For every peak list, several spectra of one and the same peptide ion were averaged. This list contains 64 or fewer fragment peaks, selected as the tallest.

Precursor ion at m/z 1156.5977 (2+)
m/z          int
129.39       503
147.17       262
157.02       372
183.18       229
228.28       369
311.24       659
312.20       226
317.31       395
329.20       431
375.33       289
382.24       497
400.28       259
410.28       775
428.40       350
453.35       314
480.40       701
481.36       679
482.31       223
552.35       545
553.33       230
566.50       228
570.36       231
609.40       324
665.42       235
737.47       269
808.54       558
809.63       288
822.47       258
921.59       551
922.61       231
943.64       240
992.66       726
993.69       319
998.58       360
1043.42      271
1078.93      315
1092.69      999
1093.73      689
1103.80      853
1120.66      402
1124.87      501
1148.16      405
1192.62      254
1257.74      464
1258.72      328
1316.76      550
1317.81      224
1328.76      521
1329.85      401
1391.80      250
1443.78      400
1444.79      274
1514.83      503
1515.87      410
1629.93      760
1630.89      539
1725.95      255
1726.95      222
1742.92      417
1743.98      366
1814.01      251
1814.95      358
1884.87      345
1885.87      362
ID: GVATVAALDADAHQALAQEYGIK
Confidence: very strong, 99%
Modifications: none; Chemical formula: C101H162N28O34; Theoretical neutral mass: 2311.1808 Da; Matched intensity: 70%; Cleavages seen: 20 of 22; Order taken from the database: G1-V2, G21-I22
Peaks accounted for: 147.17 [y(1)], 157.02 [b(2)], 228.28 [b(3)], 311.24 [b(4)-18], 317.31 [y(3)], 329.20 [b(4)], 400.28 [a(5)], 410.28 [b(5)-18], 428.40 [b(5)], 480.40 [y(4)], 552.35 [b(7)-18], 553.33 [b(7)-18+i], 570.36 [b(7)], 609.40 [y(5)], 665.42 [b(8)-18], 737.47 [y(6)], 808.54 [y(7)], 809.63 [y(7)+i], 921.59 [y(8)], 922.61 [y(8)+i], 992.66 [y(9)], 993.69 [y(9)+i], 998.58 [b(20)^2], 1043.42 [y(20)^2], 1078.93 [y(21)^2], 1120.66 [y(10)], 1192.62 [b(13)], 1257.74 [y(11)], 1258.72 [y(11)+i], 1328.76 [y(12)], 1329.85 [y(12)+i], 1391.80 [b(15)], 1443.78 [y(13)], 1444.79 [y(13)+i], 1514.83 [y(14)], 1515.87 [y(14)+i], 1629.93 [y(15)], 1630.89 [y(15)+i], 1725.95 [y(16)-17], 1726.95 [y(16)-17+i], 1742.92 [y(16)], 1743.98 [y(16)+i], 1814.01 [y(17)], 1814.95 [b(19)-18], 1884.87 [y(18)], 1885.87 [y(18)+i]

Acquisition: Origin (species): Zea mays. These are HCD spectra. MS2 resolution: low (0.5 m/z tolerance).